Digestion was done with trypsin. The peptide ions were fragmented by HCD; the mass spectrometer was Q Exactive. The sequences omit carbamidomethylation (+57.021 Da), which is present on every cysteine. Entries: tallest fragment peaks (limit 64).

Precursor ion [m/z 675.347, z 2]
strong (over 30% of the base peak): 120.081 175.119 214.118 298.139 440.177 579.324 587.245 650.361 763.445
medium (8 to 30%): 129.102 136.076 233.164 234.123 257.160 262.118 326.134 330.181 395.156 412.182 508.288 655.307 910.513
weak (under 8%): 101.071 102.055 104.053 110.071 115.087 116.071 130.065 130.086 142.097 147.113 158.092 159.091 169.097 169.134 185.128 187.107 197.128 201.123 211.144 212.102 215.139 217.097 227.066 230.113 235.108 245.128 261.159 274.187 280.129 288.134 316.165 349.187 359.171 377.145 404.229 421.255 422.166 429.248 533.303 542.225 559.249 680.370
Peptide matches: {"[Gln->pyro-Glu]-QDVNFIAASFVR": "99%"}
Modified residues: cyclisation to pyroglutamate on the N-terminus
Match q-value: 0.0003
Order not shown by the fragments: Q1-D2
Fragment assignments: 650.36: y6, 587.25: b5, 763.45: y7, 120.08: imm F, 440.18: b4, 175.12: y1, 579.32: y5, 214.12: VN internal, 298.14: a3, 326.13: b3, 508.29: y4, 234.12: NF-CO internal, 412.18: a4, 910.51: y8, 262.12: NF internal, 233.16: FI-CO internal, 257.16: y2-NH3, 101.07: imm Q, 559.25: a5, 421.26: y3, 158.09: y1-NH3, 274.19: y2, 235.11: SF internal, 217.10: SF-H2O internal, 227.07: b2, 404.23: y3-NH3, 212.10: AAS-H2O internal, 230.11: AAS internal, 261.16: FI internal, 422.17: b4-H2O, 185.13: IA internal